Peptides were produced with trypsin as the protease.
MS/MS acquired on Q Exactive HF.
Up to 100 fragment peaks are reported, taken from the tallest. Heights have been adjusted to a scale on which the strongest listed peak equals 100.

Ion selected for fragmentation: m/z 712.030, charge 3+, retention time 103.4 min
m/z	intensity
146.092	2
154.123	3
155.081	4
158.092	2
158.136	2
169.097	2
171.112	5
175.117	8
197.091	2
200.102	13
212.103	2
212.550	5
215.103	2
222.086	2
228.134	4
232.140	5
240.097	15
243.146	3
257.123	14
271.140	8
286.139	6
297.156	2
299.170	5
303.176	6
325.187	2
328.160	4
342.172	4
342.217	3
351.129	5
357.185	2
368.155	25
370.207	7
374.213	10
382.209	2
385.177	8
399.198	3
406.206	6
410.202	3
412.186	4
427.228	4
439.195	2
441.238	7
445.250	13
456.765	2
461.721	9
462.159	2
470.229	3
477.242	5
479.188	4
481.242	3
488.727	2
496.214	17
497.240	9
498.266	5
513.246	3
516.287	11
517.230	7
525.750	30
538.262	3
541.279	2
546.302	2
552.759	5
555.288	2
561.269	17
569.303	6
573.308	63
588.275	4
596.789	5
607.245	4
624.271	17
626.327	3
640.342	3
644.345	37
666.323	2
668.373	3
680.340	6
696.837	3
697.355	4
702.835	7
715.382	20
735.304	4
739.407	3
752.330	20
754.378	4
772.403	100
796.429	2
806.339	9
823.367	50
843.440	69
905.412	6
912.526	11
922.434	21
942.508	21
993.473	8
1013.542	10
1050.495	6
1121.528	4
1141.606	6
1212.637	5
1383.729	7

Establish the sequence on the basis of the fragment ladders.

Neutral mass 2133.068 Da (precursor m/z 712.030, 3+).

We read the y series from the C-terminus, starting from water plus a proton (19.018):
y1 175.117: +156.099 = R
y2 232.140: +57.023 = G
y3 303.176: +71.036 = A
y4 374.213: +71.037 = A
y5 445.250: +71.037 = A
y6 516.287: +71.037 = A
y7 573.308: +57.021 = G
y8 644.345: +71.037 = A
y9 715.382: +71.037 = A
y10 772.403: +57.021 = G
y11 843.440: +71.037 = A
y12 942.508: +99.068 = V
y13 1013.542: +71.034 = A
y ion 1141.606: +128.064 = a gap consistent with Q, or A + G
y ion 1212.637: +71.031 = A
Interval from the last y ion to the full peptide (MH+): 921.44 = a stretch that the mass alone does not identify

The b series goes from the N-terminus, and its starting value is a proton (1.007):
b ion 240.097: +239.090 = a stretch that the mass alone does not identify
b ion 368.155: +128.058 = Q
b ion 496.214: +128.059 = Q
b ion 624.271: +128.057 = Q
b ion 752.330: +128.059 = Q
b ion 823.367: +71.037 = A
b ion 922.434: +99.067 = V
b ion 993.473: +71.039 = A
b ion 1050.495: +57.022 = G
b ion 1121.528: +71.033 = A

Together the steps give [gap 239.090]QQQQAVAGAAVAGAAGAAAAGR, with each open stretch written as its mass.

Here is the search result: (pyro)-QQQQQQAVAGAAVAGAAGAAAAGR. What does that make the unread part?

Gap 239.090 -> (pyro)-QQ (239.091)
Whole peptide: calculated 2133.068 Da, measured 2133.068.

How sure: very high, 99%
What each peak is: 158.092 y1-NH3 | 171.112 int. AV | 175.117 y1 | 200.102 int. QA | 212.103 a2 | 222.086 b2-H2O | 228.134 int. VAG | 232.140 y2 | 240.097 b2 | 257.123 int. QQ | 271.140 int. AGAA | 299.170 int. QAV | 303.176 y3 | 328.160 int. QQA | 351.129 b3-NH3 | 357.185 y4-NH3 | 368.155 b3 | 370.207 int. QAVA | 374.213 y4 | 427.228 int. QQAV | 445.250 y5 | 479.188 b4-NH3 | 496.214 b4 | 516.287 y6 | 573.308 y7 | 607.245 b5-NH3 | 624.271 b5 | 644.345 y8 | 715.382 y9 | 735.304 b6-NH3 | 752.330 b6 | 772.403 y10 | 806.339 b7-NH3 | 823.367 b7 | 843.440 y11 | 905.412 b8-NH3 | 922.434 b8 | 942.508 y12 | 993.473 b9 | 1013.542 y13 | 1050.495 b10 | 1121.528 b11 | 1141.606 y15 | 1212.637 y16